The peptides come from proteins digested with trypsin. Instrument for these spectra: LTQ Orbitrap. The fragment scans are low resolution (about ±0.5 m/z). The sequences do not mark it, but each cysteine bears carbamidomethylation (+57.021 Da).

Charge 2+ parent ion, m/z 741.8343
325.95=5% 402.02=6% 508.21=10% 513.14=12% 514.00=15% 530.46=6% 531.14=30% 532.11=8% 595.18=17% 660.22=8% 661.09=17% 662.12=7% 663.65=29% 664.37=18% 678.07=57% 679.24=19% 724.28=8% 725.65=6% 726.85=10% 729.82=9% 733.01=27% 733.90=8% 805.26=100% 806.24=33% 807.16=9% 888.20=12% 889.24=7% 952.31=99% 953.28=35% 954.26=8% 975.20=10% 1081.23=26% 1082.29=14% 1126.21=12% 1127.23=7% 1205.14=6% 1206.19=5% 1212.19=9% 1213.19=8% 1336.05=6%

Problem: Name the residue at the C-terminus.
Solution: Residue: lysine (K).

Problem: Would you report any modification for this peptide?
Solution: No, none to report.

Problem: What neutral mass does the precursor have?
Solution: 1481.654 Da, from (m/z − 1.00728) × 2.

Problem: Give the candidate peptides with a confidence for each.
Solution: GVNMEFPLSDDMK
Match probability: 99%

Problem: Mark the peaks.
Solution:
- 402.02: b(4)
- 508.21: y(4)
- 513.14: b(5)-H2O
- 514.00: b(5)-NH3
- 531.14: b(5)
- 532.11: b(5) 13C
- 595.18: y(5)
- 660.22: b(6)-H2O
- 661.09: b(6)-NH3
- 662.12: b(6)-NH3 13C
- 663.65: y(11)^2
- 678.07: b(6)
- 679.24: b(6) 13C
- 733.01: precursor-H2O^2
- 805.26: y(7)
- 806.24: y(7) 13C
- 888.20: b(8)
- 889.24: b(8) 13C
- 952.31: y(8)
- 953.28: y(8) 13C
- 975.20: b(9)
- 1081.23: y(9)
- 1082.29: y(9) 13C
- 1205.14: b(11)
- 1206.19: b(11) 13C
- 1212.19: y(10)
- 1213.19: y(10) 13C

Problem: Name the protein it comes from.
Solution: Amino acid ABC transporter substrate-binding protein (C0Q88_04515, A0A2N4TW99, Ralstonia pickettii), residues 278 to 290 (other genes whose proteins hold it: 2).

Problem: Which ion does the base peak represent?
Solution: That's y(7) at m/z 805.26, in other words the last 7 residues (PLSDDMK), charge 1+.

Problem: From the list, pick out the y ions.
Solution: y4, y5, y7, y8, y9, y10 and y11.

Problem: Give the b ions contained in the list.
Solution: b4, b5, b6, b8, b9 and b11.